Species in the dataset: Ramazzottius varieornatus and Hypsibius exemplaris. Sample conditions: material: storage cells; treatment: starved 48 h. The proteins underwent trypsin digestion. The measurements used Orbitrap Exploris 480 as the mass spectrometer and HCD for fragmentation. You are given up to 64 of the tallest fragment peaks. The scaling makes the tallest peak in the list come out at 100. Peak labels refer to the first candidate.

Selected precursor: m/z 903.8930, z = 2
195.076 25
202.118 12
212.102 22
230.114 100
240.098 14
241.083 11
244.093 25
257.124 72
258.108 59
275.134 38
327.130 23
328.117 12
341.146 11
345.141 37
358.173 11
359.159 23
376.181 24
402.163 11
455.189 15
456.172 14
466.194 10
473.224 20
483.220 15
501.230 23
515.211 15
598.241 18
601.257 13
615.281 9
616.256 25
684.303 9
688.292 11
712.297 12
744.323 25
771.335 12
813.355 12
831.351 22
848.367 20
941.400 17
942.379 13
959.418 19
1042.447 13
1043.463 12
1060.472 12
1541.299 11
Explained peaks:
y2 +QQ 275.134
y3 +T 376.181
y7 848.367
b2 +TQ 230.114
b3 +D 345.141
b4 +G 402.163
b5 +V 501.230
b6 +D 616.256
b7 +Q 744.323
b8 +S 831.351
b9 +Q 959.418
b10 +T 1060.472
y2-H2O 257.124
y2-NH3 258.108
y3-H2O 358.173
y3-NH3 359.159
y5-H2O 601.257
b2-H2O 212.102
b3-H2O 327.130
b3-NH3 328.117
b5-H2O 483.220
b6-H2O 598.241
b9-H2O 941.400
b9-NH3 942.379
b10-H2O 1042.447
a2 202.118
int QD 244.093
Likeliest peptide: TQDGVDQSQTQDQTQQ - almost certain
Modifications: none | Chemical formula: C69H111N23O34 | Share of listed intensity explained: 76% | Protein: Chitin-binding type-2 domain-containing protein (RvY_07189-1, A0A1D1V9R7) | Protein positions: 228-243 | Measured neutral mass: 1805.771 Da | Residues the ladder does not order: T1-Q2, Q11-Q13